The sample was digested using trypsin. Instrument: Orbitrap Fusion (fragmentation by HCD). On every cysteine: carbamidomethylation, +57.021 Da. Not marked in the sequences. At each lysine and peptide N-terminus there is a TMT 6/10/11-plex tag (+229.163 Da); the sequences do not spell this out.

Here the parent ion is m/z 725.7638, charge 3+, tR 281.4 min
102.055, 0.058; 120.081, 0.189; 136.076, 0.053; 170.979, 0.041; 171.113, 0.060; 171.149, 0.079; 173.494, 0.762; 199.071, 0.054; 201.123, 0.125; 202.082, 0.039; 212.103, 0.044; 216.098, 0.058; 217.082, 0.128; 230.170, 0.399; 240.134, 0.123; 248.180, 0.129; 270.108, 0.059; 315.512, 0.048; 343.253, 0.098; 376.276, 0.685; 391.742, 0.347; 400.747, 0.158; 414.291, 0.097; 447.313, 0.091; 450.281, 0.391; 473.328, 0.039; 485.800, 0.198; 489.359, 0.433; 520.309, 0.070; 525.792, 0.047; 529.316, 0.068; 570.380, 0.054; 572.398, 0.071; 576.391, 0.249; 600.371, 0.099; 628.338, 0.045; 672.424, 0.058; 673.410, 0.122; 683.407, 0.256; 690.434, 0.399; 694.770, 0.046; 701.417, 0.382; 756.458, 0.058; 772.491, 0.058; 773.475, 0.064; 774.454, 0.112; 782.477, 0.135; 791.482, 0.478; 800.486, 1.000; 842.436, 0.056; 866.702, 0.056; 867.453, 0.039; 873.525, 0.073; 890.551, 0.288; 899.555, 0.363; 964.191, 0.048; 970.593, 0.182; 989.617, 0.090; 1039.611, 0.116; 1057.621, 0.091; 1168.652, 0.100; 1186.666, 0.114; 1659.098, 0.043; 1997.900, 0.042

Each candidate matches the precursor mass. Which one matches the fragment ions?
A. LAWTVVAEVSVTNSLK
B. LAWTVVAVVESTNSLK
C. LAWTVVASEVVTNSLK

C, which is LAWTVVASEVVTNSLK.

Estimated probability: 99%
Identified fragments: y1 +K = 376.276; y2 +L = 489.359; y3 +S = 576.391; y4 +N = 690.434; y5 +T = 791.482; y6 +V = 890.551; y7 +V = 989.617; b1 +L = 343.253; b2 +A = 414.291; b3 +W = 600.371; b4 +T = 701.417; b5 +V = 800.486; b6 +V = 899.555; b7 +A = 970.593; b8 +S = 1057.621; b9 +E = 1186.666; y4-18 = 672.424; y4-17 = 673.410; y5-18 = 773.475; y5-17 = 774.454; y6-17 = 873.525; b4-18 = 683.407; b5-18 = 782.477; b8-18 = 1039.611; b9-18 = 1168.652; a5 = 772.491; VA internal = 171.113; SE-18 internal = 199.071; TV internal = 201.123; NS internal = 202.082; TN internal = 216.098; SE internal = 217.082; E immonium = 102.055; cleaved tag = 230.170